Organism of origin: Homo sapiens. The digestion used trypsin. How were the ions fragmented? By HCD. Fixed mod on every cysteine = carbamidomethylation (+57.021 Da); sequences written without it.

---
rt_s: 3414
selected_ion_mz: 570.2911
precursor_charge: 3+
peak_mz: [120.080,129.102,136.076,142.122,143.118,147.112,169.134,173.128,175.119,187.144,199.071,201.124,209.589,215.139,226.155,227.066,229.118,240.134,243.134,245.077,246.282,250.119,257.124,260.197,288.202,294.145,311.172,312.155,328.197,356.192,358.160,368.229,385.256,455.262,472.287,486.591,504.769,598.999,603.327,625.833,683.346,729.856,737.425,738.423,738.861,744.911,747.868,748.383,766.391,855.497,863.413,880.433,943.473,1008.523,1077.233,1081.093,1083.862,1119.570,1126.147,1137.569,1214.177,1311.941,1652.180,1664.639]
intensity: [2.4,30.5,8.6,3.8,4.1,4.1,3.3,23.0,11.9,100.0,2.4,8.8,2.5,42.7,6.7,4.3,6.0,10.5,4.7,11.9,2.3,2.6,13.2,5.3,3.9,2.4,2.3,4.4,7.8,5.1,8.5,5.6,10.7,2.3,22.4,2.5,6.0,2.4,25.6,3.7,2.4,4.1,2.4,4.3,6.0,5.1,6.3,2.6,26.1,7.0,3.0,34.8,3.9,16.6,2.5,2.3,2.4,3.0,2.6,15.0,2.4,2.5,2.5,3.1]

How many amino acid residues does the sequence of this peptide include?
A total of 14 residues.

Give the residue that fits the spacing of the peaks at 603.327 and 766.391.
The difference is 163.064, which corresponds to tyrosine (Y), residue mass 163.063.

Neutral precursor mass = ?
A neutral mass of 1707.851 Da follows from (m/z − 1.00728) × 3.

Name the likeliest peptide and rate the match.
#1 TLEDIEKNYMSPLR [99%]

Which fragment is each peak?
136.076 immonium Y, 175.119 y1, 187.144 a2, 201.124 int(DI-CO), 215.139 b2, 227.066 int(ED-H2O), 229.118 int(DI), 243.134 int(LE), 245.077 int(ED), 288.202 y2, 358.160 int(LED), 368.229 y3-NH3, 385.256 y3, 455.262 y4-NH3, 472.287 y4, 504.769 y8++, 603.327 y5, 625.833 y10++, 683.346 y11++, 738.861 y12-H2O++, 747.868 y12++, 748.383 y6-H2O, 766.391 y6, 863.413 y7-NH3, 880.433 y7, 943.473 b8, 1008.523 y8, 1119.570 y9-H2O, 1137.569 y9

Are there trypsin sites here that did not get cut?
Total missed: 1 (after K7).

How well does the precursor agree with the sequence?
The theoretical value, m/z 570.2907, yields a relative error of +0.8 ppm.

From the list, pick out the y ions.
y1, y2, y3, y4, y5, y6, y7, y8, y9, y10, y11 and y12.